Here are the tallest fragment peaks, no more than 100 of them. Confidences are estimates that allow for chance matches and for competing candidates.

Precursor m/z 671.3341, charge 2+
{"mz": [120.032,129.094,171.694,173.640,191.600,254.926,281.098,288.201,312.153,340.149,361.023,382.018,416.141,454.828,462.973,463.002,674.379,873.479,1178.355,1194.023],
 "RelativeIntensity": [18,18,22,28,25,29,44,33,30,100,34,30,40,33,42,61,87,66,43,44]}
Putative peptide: [Gln->pyro-Glu]-QEVEAQATDVLR (confidence 0.90)
Calculated mass: 1340.6572 Da
Error: -2.7 ppm
Explained intensity: 38%
Observed mass: 1340.654 Da
Peaks accounted for: y2 = 288.201; a3 = 312.153; b3 = 340.149; y6 = 674.379; y8 = 873.479

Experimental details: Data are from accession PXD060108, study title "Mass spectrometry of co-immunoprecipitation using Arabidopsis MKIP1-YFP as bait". Species sampled: Arabidopsis thaliana. Cleavage enzyme: trypsin. Instrument for these spectra: Q Exactive. Peaks come from MaxQuant's processed lists, in which most multiply charged fragments are given as 1+.